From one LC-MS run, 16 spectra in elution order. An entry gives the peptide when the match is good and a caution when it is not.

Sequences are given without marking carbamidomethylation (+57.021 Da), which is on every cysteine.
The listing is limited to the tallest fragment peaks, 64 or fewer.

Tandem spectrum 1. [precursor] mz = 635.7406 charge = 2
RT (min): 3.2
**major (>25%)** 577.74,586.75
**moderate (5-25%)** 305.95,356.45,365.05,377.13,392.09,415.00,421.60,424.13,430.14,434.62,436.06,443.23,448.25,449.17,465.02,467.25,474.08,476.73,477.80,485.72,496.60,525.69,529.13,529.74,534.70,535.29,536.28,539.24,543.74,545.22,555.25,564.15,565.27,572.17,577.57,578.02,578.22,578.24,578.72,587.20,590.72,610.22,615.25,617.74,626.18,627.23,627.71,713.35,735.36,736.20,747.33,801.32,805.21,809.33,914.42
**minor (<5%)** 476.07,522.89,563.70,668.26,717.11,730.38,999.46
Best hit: DSGSDGHS[+79.9663]VSSR [low] / DSGS[+79.9663]DGHSVSSR [very low] / DSGSDGHSVS[+79.9663]SR [very low] / DSGSDGHSVSS[+79.9663]R [very low]
The peaks do not settle the modification site.
Taxon: Homo sapiens
Annotated peaks (top candidate):
ion	m/z
y(4)	448.25
y(5)	615.25
y(7)	809.33
y(10) 2+	534.70
y(11) 2+	578.22
y(10)-H3PO4 2+	485.72
b(8)-H2O	805.21
p-H3PO4 2+	586.75
p-NH3 2+	627.23
y(11) 2+ iso1	578.72

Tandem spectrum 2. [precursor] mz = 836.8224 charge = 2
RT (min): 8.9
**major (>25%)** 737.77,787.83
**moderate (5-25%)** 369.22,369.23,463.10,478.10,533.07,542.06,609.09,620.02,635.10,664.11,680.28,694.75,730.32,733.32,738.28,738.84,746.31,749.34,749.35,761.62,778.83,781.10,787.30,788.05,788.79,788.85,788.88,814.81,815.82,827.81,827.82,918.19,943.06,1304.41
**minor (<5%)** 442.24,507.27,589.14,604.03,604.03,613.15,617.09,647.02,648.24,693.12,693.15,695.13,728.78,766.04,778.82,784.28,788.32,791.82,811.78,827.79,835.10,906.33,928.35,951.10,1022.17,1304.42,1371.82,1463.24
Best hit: TPSRHS[+79.9663]CSGSS[+79.9663]PPR [low] / TPS[+79.9663]RHSCSGSS[+79.9663]PPR [very low] / TPSRHSCS[+79.9663]GSS[+79.9663]PPR [very low] / TPSRHS[+79.9663]CS[+79.9663]GSSPPR [very low]
The peaks do not settle the modification site.
Annotated peaks (top candidate):
ion	m/z
y(3)	369.22
y(6)	680.28
y(12) 2+	737.77
b(4)	442.24
b(6)	746.31
b(7)	906.33
b(11)	1304.41
p-H3PO4 2+	787.83
p-H2O 2+	827.81

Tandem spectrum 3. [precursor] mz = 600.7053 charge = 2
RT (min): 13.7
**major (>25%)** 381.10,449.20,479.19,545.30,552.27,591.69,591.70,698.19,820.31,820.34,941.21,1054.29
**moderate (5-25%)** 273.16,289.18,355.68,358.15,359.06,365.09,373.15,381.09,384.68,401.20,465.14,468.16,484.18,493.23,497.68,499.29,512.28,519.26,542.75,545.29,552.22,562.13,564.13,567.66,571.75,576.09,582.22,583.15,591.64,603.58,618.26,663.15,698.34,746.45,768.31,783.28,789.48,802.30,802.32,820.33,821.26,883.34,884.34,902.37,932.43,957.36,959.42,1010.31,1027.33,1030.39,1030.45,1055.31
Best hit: Y[+79.9663]HSDDY[+79.9663]IK [very high]
Modified residues: phosphorylation on Y1 and phosphorylation on Y6
Cleavages seen: 6 of 7
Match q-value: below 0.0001
Taxon: Homo sapiens
Annotated peaks:
ion	m/z
y(4)	618.26
y(6)	820.31
y(7)	957.36
y(7) 2+	479.19
b(2)	381.10
b(4)	583.15
b(5)	698.19
b(6)	941.21
b(7)	1054.29
y(6)-H2O	802.30
p-H2O 2+	591.70
int DY[+79.9663]	359.06

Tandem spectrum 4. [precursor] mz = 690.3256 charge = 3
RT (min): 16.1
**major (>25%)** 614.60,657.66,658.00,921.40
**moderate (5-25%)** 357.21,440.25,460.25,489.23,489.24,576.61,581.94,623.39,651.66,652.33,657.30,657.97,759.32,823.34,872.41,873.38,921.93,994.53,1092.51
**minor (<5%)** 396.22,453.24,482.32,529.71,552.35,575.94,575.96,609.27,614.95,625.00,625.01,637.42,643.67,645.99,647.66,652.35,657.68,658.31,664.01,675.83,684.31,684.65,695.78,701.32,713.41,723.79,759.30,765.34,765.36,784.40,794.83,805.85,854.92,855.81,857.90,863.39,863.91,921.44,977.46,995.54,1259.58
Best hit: VKPVGAAGGSST[+79.9663]PS[+79.9663]PRPSTR [low] / VKPVGAAGGS[+79.9663]STPS[+79.9663]PRPSTR [very low] / VKPVGAAGGSS[+79.9663]TPS[+79.9663]PRPSTR [very low]
The peaks do not settle the modification site.
Taxon: Homo sapiens
Annotated peaks (top candidate):
ion	m/z
y(4)	460.25
y(6)	713.41
y(6) 2+	357.21
y(8)	977.46
y(8) 2+	489.23
y(13) 2+	723.79
y(14) 2+	759.32
y(15) 2+	794.83
y(16) 2+	823.34
y(18) 2+	921.40
y(18) 3+	614.60
y(19) 3+	657.30
b(6)	552.35
b(7)	623.39
b(12)	1092.51
y(7)-NH3	863.39
y(8)-H3PO4 2+	440.25
y(18)-H3PO4 2+	872.41
b(12)-H3PO4	994.53
p-H3PO4 3+	657.66
p-H2O 3+	684.31
p-NH3 3+	684.65
int PVGAA	396.22
p-H3PO4 3+ iso1	658.00

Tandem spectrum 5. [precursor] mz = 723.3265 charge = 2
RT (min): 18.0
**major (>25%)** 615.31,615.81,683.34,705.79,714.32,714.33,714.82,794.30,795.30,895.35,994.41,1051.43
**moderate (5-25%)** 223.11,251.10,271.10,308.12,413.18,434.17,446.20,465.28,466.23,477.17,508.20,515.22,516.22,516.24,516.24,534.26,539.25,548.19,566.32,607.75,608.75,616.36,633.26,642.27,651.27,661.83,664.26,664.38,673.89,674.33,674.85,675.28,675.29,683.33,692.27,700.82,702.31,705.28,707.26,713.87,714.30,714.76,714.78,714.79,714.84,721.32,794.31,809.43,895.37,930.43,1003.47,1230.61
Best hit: RTEEGPTLS[+79.9663]YGR [low] / RTEEGPT[+79.9663]LSYGR [low] / RTEEGPTLSY[+79.9663]GR [very low]
The peaks do not settle the modification site.
Taxon: Homo sapiens
Annotated peaks (top candidate):
ion	m/z
y(5)	675.29
b(4)	516.24
b(9)	1051.43
b(10) 2+	607.75
p-H3PO4 2+	674.33
p-H2O 2+	714.32
p-NH3 2+	714.82

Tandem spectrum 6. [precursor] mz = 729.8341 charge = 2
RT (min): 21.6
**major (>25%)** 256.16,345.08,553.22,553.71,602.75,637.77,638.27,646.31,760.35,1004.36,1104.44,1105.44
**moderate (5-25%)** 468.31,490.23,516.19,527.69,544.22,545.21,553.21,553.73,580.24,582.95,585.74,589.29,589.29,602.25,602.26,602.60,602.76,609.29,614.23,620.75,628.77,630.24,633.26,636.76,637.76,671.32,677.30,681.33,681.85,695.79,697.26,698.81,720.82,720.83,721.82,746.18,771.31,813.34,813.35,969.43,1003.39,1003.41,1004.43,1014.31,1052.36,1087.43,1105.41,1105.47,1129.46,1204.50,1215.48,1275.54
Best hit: LAAVTY[+79.9663]NGVDNNK [very high]
Modified residues: phosphorylation on Y6
Cleavages seen: 8 of 12
Taxon: Homo sapiens
Annotated peaks:
ion	m/z
y(4)	490.23
y(5)	589.29
y(6)	646.31
y(7)	760.35
y(8)	1003.39
y(9)	1104.44
y(10) 2+	602.26
y(11) 2+	637.77
b(3)	256.16
b(7)	813.35
b(9)	969.43
y(9)-NH3 2+	544.22
y(11)-H2O 2+	628.77
p-H2O 2+	720.83

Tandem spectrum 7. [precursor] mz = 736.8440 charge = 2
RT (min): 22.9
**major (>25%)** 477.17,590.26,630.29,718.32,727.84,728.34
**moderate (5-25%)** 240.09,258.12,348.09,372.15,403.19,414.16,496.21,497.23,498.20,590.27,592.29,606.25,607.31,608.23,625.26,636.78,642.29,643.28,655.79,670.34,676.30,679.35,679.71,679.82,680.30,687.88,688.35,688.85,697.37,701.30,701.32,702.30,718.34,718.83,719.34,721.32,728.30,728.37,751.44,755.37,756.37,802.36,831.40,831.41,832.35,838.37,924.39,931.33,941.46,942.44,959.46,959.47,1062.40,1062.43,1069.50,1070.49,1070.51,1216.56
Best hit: QQEQQLQLY[+79.9663]SK [very high]
Modified residues: phosphorylation on Y9
Cleavages seen: 6 of 10
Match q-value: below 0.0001
Taxon: Homo sapiens
Annotated peaks:
ion	m/z
y(3)	477.17
y(4)	590.26
y(5)	718.32
y(6)	831.40
y(7)	959.46
y(9)	1216.56
b(5)	642.29
b(6)	755.37
y(7)-H2O	941.46
y(7)-NH3	942.44
y(8)-H2O	1069.50
y(8)-NH3	1070.49
b(2)-NH3	240.09
b(4)-H2O	496.21
b(5)-NH3	625.26
p-H2O 2+	727.84
p-NH3 2+	728.34
y(8)-H2O iso1	1070.51

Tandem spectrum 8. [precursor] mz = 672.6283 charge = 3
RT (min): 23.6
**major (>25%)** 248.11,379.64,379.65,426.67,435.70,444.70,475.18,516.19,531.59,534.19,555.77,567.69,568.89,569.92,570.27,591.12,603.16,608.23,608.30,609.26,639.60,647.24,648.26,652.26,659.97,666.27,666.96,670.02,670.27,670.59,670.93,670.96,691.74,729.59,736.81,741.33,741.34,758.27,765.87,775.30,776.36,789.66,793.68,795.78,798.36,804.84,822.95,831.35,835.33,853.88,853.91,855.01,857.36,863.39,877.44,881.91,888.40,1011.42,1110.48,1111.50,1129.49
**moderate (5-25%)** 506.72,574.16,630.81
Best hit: EYQNVHEEVLQEY[+79.9663]QK [high]
Modified residues: phosphorylation on Y13
Cleavages seen: 5 of 14
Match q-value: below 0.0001
Taxon: Homo sapiens
Annotated peaks:
ion	m/z
y(4)	647.24
y(5)	775.30
y(6)	888.40
y(6) 2+	444.70
y(11) 2+	741.34
y(12) 2+	798.36
y(5)-NH3	758.27
y(5)-NH3 2+	379.64
y(13)-NH3 2+	853.88
b(8)-H2O	1011.42
b(9)-H2O	1110.48
b(12)-NH3 2+	741.33
p-NH3 3+	666.96

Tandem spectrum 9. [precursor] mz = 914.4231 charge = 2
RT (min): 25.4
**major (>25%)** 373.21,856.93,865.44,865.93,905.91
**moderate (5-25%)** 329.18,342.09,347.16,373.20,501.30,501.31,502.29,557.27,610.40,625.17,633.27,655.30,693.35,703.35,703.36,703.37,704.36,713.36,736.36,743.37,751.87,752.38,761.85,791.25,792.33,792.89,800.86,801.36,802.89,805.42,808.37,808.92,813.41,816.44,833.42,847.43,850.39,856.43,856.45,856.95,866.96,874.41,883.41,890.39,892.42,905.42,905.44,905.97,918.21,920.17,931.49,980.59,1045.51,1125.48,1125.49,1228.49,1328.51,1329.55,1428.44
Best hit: NLTSSS[+79.9663]LNDISDKPEK [very low] / NLTSS[+79.9663]SLNDISDKPEK [very low] / NLTS[+79.9663]SSLNDISDKPEK [very low]
The peaks do not settle the modification site.
Taxon: Homo sapiens
Annotated peaks (top candidate):
ion	m/z
y(3)	373.21
y(4)	501.30
y(6)	703.36
y(7)	816.44
y(9)	1045.51
y(14) 2+	800.86
b(3)	329.18
b(10)	1125.48
y(14)-H3PO4 2+	751.87
y(14)-NH3 2+	792.33
p-H3PO4 2+	865.44
p-H2O 2+	905.42
p-NH3 2+	905.91
y(14) 2+ iso1	801.36

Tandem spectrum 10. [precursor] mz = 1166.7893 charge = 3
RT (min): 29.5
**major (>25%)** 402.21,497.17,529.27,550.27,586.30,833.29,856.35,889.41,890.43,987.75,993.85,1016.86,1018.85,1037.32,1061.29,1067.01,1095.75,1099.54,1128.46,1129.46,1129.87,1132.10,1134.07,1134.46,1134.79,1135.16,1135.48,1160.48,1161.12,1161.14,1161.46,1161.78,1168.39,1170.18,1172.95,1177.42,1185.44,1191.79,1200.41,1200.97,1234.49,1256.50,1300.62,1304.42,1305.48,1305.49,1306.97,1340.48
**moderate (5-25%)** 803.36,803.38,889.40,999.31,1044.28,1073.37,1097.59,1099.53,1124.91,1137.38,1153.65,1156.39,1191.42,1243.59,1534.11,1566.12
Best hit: ESES[+79.9663]ALMEDRDESEVS[+79.9663]DEGGSPISSEGQEPR [very low] / ESES[+79.9663]ALMEDRDES[+79.9663]EVSDEGGSPISSEGQEPR [very low] / ES[+79.9663]ESALMEDRDESEVS[+79.9663]DEGGSPISSEGQEPR [very low] / ES[+79.9663]ESALMEDRDES[+79.9663]EVSDEGGSPISSEGQEPR [very low]
The peaks do not settle the modification site.
Annotated peaks (top candidate):
ion	m/z
y(4)	529.27
y(5)	586.30
y(8)	889.40
y(10)	1099.54
y(10) 2+	550.27
y(12)	1243.59
y(13)	1300.62
b(21) 2+	1200.41
b(23) 2+	1305.48
b(24)-NH3 2+	1340.48

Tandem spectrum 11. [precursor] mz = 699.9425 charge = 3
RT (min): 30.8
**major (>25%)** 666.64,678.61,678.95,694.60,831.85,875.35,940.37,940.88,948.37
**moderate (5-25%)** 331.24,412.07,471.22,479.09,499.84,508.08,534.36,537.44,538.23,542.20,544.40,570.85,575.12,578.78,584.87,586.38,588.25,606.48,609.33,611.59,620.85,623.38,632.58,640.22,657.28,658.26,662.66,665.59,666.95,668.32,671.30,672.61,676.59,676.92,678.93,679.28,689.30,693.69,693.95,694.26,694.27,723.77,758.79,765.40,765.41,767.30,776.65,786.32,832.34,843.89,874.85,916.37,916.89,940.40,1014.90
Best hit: AMM[+15.9949]SQSGHEY[+79.9663]DPINYMK [moderate] / AM[+15.9949]MSQSGHEY[+79.9663]DPINYMK [very low]
The peaks do not settle the modification site.
Taxon: Homo sapiens
Annotated peaks (top candidate):
ion	m/z
y(6)	765.40
y(12) 2+	767.30
y(14) 2+	874.85
y(15) 2+	948.37
y(15) 3+	632.58
y(4)-NH3	538.23
y(12)-NH3 2+	758.79
y(15)-CH4SO 2+	916.37
b(6)-CH4SO	588.25
p-CH4SO 3+	678.61
p-H2O 3+	693.95
p-NH3 3+	694.26
p-NH3 3+ iso1	694.60

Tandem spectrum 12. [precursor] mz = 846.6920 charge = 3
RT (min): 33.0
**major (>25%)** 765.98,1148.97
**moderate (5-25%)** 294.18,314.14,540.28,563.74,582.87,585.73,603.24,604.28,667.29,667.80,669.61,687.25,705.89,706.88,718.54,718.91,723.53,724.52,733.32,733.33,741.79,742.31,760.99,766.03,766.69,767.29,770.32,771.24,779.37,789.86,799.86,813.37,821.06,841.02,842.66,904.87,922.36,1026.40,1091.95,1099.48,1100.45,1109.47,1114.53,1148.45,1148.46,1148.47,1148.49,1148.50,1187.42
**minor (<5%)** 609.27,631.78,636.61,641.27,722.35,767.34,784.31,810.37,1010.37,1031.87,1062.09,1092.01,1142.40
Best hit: EIPFNEDPNPNTHS[+79.9663]SGPST[+79.9663]PLK [very low] / EIPFNEDPNPNTHSS[+79.9663]GPST[+79.9663]PLK [very low] / EIPFNEDPNPNTHS[+79.9663]SGPS[+79.9663]TPLK [very low] / EIPFNEDPNPNTHSS[+79.9663]GPS[+79.9663]TPLK [very low]
The peaks do not settle the modification site.
Taxon: Homo sapiens
Annotated peaks (top candidate):
ion	m/z
y(6)	722.35
y(7)	779.37
y(10) 2+	585.73
y(16) 2+	904.87
y(18) 2+	1026.40
y(20) 2+	1148.47
y(20) 3+	765.98
y(20)-H3PO4 2+	1099.48
p-NH3 3+	841.02
y(20) 2+ iso1	1148.97

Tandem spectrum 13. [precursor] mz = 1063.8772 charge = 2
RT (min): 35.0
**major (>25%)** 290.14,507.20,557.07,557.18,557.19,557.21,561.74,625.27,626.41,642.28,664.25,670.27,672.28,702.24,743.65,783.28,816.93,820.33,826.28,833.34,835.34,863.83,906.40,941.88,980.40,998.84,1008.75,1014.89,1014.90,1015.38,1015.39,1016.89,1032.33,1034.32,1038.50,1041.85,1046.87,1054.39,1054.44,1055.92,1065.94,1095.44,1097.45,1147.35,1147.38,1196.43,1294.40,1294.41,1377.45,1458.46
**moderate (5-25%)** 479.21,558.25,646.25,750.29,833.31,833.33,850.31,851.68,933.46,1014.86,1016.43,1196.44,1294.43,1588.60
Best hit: YYDDIYFDS[+79.9663]DSEDEDR [moderate] / YYDDIYFDSDS[+79.9663]EDEDR [very low]
The peaks do not settle the modification site.
Taxon: Homo sapiens
Annotated peaks (top candidate):
ion	m/z
y(2)	290.14
y(6)	750.29
y(8)	1032.33
y(9)	1147.35
y(10)	1294.41
b(4)	557.19
b(5)	670.27
b(6)	833.34
b(7)	980.40
b(8)	1095.44
b(10)	1377.45
y(10)-H3PO4	1196.44
a(5)	642.28
p-H3PO4 2+	1014.89
p-H3PO4 2+ iso1	1015.39

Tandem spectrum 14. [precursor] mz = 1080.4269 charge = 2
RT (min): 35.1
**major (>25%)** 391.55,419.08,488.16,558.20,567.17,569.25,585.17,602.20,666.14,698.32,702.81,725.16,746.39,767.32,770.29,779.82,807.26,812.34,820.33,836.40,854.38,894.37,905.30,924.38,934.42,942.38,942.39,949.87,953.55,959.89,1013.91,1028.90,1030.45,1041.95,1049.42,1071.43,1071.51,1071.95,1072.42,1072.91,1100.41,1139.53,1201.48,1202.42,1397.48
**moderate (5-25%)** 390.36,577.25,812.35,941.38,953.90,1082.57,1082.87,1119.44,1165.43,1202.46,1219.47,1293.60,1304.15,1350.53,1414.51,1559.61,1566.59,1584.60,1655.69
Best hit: DEENNPLETEY[+79.9663]GLSVY[+79.9663]K [low] / DEENNPLETEY[+79.9663]GLS[+79.9663]VYK [very low] / DEENNPLET[+79.9663]EYGLS[+79.9663]VYK [very low]
The peaks do not settle the modification site.
Taxon: Homo sapiens
Annotated peaks (top candidate):
ion	m/z
y(9)	1219.47
y(12) 2+	779.82
b(4)	488.16
b(5)	602.20
b(7)	812.34
b(8)	941.38
b(11)	1414.51
b(13)	1584.60
y(8)-H2O	1100.41
y(9)-NH3	1202.46
y(13)-NH3	1655.69
y(15)-NH3 2+	949.87
y(16)-H2O 2+	1013.91
b(5)-NH3	585.17
b(11)-NH3	1397.48
b(13)-H2O	1566.59
p-H2O 2+	1071.43

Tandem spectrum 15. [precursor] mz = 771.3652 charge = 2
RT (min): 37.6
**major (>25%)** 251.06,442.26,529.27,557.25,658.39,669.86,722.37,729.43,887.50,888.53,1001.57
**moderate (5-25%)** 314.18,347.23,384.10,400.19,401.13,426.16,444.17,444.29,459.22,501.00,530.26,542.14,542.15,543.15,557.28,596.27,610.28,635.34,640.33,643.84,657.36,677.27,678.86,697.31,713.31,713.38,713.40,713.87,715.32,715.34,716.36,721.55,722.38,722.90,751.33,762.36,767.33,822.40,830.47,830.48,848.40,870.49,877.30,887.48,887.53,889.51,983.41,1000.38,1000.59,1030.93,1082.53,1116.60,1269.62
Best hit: SAS[+79.9663]TDLGTADVVLGR [low] / SAST[+79.9663]DLGTADVVLGR [very low] / S[+79.9663]ASTDLGTADVVLGR [very low]
The peaks do not settle the modification site.
Taxon: Homo sapiens
Annotated peaks (top candidate):
ion	m/z
y(4)	444.29
y(6)	658.39
y(7)	729.43
y(8)	830.47
y(9)	887.50
y(10)	1000.59
b(5)	542.15
y(14)-H3PO4 2+	678.86
b(5)-H3PO4	444.17
b(6)-H3PO4	557.25
b(8)-H3PO4	715.32
b(14)-H3PO4	1269.62
p-H3PO4 2+	722.37
p-H2O 2+	762.36

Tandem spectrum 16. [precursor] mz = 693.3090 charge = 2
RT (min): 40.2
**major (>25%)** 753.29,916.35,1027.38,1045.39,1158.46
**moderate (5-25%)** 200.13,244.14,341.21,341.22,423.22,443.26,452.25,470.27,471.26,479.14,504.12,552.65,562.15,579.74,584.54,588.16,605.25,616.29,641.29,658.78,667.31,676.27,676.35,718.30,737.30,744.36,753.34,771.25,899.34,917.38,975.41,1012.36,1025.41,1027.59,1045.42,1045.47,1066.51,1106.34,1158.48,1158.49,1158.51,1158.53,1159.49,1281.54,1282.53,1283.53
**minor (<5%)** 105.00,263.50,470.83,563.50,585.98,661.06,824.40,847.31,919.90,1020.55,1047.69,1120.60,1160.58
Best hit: NLLEYSY[+79.9663]FEK [high]
Modified residues: phosphorylation on Y7
Cleavages seen: 5 of 9
Taxon: Homo sapiens
Annotated peaks:
ion	m/z
y(3)	423.22
y(5)	753.29
y(6)	916.35
y(7)	1045.39
y(8)	1158.48
y(8) 2+	579.74
b(3)	341.22
b(4)	470.27
y(7)-H2O	1027.38
b(4)-H2O	452.25
b(5)-NH3	616.29

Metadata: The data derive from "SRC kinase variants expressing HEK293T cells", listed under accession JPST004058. Sample: Homo sapiens. Recorded for this sample: strain: HEK293T; material: cell lysate; extract: TiO2 phosphopeptide enrichment. Proteins were subjected to digestion with trypsin.